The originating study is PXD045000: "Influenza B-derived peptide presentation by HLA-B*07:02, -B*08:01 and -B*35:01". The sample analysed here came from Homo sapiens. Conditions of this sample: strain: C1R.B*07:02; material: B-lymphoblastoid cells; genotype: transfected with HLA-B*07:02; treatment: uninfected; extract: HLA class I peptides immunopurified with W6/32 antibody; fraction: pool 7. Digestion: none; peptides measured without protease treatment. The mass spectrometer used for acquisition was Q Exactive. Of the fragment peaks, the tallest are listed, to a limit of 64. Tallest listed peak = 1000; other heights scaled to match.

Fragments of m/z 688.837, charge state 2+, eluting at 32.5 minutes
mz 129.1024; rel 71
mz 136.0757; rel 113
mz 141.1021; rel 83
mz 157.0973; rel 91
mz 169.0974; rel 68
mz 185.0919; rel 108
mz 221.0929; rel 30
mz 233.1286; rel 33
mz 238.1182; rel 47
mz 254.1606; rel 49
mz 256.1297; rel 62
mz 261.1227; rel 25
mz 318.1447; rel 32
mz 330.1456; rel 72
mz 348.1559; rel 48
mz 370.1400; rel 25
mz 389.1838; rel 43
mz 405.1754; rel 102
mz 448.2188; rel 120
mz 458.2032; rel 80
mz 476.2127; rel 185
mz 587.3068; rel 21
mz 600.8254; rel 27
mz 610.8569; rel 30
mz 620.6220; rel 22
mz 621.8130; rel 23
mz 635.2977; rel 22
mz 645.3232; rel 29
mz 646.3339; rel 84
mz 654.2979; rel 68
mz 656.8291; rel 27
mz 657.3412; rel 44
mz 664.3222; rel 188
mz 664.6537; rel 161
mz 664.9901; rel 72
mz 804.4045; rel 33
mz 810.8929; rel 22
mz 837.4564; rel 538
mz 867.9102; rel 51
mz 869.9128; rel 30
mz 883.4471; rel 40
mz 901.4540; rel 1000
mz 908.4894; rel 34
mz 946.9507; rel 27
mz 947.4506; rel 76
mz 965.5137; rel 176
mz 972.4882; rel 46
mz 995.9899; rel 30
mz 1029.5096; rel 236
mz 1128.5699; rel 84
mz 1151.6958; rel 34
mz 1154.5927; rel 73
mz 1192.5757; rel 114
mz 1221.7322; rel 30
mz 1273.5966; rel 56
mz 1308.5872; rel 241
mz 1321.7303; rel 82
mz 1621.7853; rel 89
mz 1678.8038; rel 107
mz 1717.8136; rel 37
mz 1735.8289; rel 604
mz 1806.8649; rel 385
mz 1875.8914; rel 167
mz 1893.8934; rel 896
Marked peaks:
136.0757: imm. Y
157.0973: a_2
185.0919: b_2
238.1182: int PGT-H2O
256.1297: int PGT
318.1447: int PYG
330.1456: b_3-H2O
348.1559: b_3
389.1838: int PYGA
405.1754: b_4
448.2188: a_5
458.2032: b_5-H2O
476.2127: b_5
645.3232: y_12++
646.3339: y_5
804.4045: y_7
837.4564: y_8-CH4SO
883.4471: y_8-H2O
901.4540: y_8
908.4894: y_9-CH4SO
965.5137: y_10-CH4SO
972.4882: y_9
1029.5096: y_10
1128.5699: y_11-CH4SO
1192.5757: y_11
Candidate sequences: {"SPYGAPGTPRM[+15.9949]NL": "99%"}
Chemical formula: C59H93N17O19S
Monoisotopic mass: 1375.6554 Da
Backbone bonds with an ion: 7 of 12
Measured neutral mass: 1375.659 Da
Residues the ladder does not order: G7-T8, P9-L13